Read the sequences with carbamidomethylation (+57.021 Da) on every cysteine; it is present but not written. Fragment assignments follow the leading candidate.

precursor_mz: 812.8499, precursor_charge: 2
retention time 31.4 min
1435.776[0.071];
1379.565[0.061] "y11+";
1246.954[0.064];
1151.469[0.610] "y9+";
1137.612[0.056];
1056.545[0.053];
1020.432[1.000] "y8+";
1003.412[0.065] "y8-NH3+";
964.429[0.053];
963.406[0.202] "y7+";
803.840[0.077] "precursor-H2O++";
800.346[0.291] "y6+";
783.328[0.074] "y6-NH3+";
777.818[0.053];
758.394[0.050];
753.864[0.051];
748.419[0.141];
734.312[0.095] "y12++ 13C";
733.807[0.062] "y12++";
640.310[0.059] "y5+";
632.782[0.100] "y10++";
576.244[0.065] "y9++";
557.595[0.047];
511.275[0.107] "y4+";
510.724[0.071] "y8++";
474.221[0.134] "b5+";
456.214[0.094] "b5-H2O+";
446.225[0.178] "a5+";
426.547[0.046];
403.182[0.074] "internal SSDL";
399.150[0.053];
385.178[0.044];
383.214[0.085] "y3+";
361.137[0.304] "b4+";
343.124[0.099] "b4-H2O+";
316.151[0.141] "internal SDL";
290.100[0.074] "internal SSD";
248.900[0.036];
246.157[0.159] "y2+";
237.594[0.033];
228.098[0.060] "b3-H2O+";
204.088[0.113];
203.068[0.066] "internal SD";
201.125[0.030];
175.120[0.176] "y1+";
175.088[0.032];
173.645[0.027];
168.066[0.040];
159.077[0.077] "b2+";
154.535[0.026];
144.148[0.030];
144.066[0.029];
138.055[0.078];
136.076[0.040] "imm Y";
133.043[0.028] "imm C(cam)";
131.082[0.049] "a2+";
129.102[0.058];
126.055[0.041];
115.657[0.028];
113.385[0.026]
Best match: ASSDLMGYCEQHAR - confident
Molecular formula: C65H101N21O24S2
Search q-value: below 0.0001
Measured neutral mass: 1623.685 Da
Residues whose order the peaks leave open: A1-S2

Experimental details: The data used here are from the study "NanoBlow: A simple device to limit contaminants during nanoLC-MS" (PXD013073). The sample under study is from Mus musculus. Sample details: material: brain tryptic digest; dose: 100 ng peptide injected. The proteins had been digested by trypsin. The spectra come from Q Exactive, and fragmentation was by HCD.